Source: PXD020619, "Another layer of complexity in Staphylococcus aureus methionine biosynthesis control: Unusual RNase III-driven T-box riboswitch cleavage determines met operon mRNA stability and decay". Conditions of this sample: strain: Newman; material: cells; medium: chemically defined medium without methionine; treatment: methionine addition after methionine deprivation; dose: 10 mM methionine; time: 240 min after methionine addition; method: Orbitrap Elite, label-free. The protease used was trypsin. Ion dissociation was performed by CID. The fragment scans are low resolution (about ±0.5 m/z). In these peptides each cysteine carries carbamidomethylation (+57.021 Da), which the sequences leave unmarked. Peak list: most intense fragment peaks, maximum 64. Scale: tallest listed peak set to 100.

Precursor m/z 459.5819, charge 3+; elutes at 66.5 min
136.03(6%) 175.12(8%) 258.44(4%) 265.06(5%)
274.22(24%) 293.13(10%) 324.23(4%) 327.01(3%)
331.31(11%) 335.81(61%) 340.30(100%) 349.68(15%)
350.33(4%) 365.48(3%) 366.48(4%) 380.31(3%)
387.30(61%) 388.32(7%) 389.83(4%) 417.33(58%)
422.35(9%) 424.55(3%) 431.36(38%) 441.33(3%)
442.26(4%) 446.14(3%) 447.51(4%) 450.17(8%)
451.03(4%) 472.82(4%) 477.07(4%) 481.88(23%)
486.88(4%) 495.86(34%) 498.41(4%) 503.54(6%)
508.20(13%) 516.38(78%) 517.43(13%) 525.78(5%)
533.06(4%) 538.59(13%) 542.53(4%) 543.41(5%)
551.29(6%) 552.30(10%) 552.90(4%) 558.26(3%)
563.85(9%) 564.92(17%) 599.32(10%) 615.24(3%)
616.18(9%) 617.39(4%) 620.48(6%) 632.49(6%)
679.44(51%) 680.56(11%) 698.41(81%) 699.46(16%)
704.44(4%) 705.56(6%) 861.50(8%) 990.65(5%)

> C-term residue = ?
Arginine (R).

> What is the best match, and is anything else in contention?
FGHSLGVYEIVR
Reliability: confident

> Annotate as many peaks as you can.
136.03: immonium Y
175.12: y1
274.22: y2
324.23: b3-H2O
340.30: y5^2
349.68: b7^2
387.30: y3
388.32: y3 13C
389.83: y6^2
422.35: b8-H2O^2
431.36: b8^2
495.86: b9^2
498.41: y4-H2O
516.38: y4
517.43: y4 13C
552.30: b10^2
599.32: b6
679.44: y5
680.56: y5 13C
698.41: b7
699.46: b7 13C
861.50: b8
990.65: b9

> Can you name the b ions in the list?
b6, b7, b8, b9 and b10.